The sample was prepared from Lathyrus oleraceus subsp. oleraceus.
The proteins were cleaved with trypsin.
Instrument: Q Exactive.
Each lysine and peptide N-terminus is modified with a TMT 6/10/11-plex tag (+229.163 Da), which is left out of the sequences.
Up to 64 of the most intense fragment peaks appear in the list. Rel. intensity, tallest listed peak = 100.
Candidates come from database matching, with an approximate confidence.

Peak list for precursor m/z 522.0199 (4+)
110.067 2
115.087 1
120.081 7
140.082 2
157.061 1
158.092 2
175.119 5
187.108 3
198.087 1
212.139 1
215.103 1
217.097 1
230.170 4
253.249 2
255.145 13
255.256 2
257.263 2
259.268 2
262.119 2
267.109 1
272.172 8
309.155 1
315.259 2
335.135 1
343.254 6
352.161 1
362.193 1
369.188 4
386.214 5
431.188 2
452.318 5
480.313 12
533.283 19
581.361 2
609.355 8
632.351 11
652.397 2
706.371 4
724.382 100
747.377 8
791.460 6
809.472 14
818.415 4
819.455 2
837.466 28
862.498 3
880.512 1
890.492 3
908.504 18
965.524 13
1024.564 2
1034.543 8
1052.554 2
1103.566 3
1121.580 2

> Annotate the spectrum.
175.119 (y1); 272.172 (y2); 386.214 (y3); 533.283 (y4); 632.351 (y5); 747.377 (y6); 818.415 (y7); 343.254 (b1); 480.313 (b2); 609.355 (b3); 724.382 (b4); 837.466 (b5); 908.504 (b6); 965.524 (b7); 1052.554 (b8); 158.092 (y1-NH3); 255.145 (y2-NH3); 369.188 (y3-NH3); 706.371 (b4-H2O); 819.455 (b5-H2O); 890.492 (b6-H2O); 1034.543 (b8-H2O); 1121.580 (b9-H2O); 315.259 (a1); 452.318 (a2); 581.361 (a3); 809.472 (a5); 880.512 (a6); 1024.564 (a8); 187.108 (internal DV-CO); 215.103 (internal DV); 262.119 (internal FN); 267.109 (internal HE); 120.081 (immonium F); 230.170 (cleaved tag)

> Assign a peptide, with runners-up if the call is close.
LHEDLAGSSQADVFNPR, probability 0.99

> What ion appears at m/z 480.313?
The peak at m/z 480.313 is b2: the first 2 residues (LH), charge 1+.